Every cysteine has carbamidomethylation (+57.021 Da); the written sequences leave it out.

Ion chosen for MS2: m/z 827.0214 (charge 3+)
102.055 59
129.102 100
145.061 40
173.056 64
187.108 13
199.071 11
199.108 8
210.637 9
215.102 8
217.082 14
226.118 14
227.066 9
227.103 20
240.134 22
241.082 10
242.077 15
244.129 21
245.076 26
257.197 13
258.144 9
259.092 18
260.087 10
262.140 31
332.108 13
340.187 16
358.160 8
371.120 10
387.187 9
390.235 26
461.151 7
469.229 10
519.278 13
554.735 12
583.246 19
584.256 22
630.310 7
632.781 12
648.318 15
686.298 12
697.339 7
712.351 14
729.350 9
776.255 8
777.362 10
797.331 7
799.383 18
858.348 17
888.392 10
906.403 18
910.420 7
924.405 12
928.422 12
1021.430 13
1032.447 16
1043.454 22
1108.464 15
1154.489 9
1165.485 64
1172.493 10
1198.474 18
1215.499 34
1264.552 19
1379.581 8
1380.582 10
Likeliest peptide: [+43.0058]-ESEDKPEIEDVGSDEEEEKKD
Match probability: 99%
Monoisotopic mass: 2478.0405 Da
Protein match: Heat shock protein HSP 90-alpha (HSP90AA1, P07900)
Location: 251-271
Organism: Homo sapiens
Stretches of unproven order: E3-K5, P6-E7, I8-E9, K20-D21
Peak assignments:
102.055 59 E immonium
129.102 100 ?
145.061 40 a1
173.056 64 b1
187.108 13 y3-NH3(2+)
199.071 11 int. SE-H2O
199.108 8 int. PE-CO
210.637 9 ?
215.102 8 int. DV
217.082 14 int. SE
226.118 14 ?
227.066 9 int. ED-H2O
227.103 20 int. PE
240.134 22 int. EK-H2O
241.082 10 int. EE-H2O
242.077 15 b2-H2O
244.129 21 y2-H2O
245.076 26 int. ED
257.197 13 int. KK
258.144 9 int. EK
259.092 18 int. EE
260.087 10 b2
262.140 31 y2
332.108 13 int. SED
340.187 16 int. PEI
358.160 8 int. IED
371.120 10 b3-H2O
387.187 9 int. EEK
390.235 26 y3
461.151 7 int. SDEE
469.229 10 int. PEIE
519.278 13 y4
554.735 12 y9(2+)
583.246 19 y10(2+)
584.256 22 int. PEIED
630.310 7 y5-H2O
632.781 12 y11(2+)
648.318 15 y5
686.298 12 b12(2+)
697.339 7 ?
712.351 14 ?
729.350 9 ?
776.255 8 ?
777.362 10 y6
797.331 7 ?
799.383 18 ?
858.348 17 b7
888.392 10 y7-H2O
906.403 18 y7
910.420 7 ?
924.405 12 y16(2+)
928.422 12 ?
1021.430 13 y8
1032.447 16 ?
1043.454 22 ?
1108.464 15 y9
1154.489 9 ?
1165.485 64 y10
1172.493 10 ?
1198.474 18 b10-NH3
1215.499 34 b10
1264.552 19 y11
1379.581 8 y12
1380.582 10 y12 13C

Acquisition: The sample was prepared from Homo sapiens. Sample details: material: T lymphocyte nuclei; extract: TiO2 phosphopeptide enrichment; silac mix: resting vs IL-2 stimulated 5 min. MS/MS fragmentation: HCD.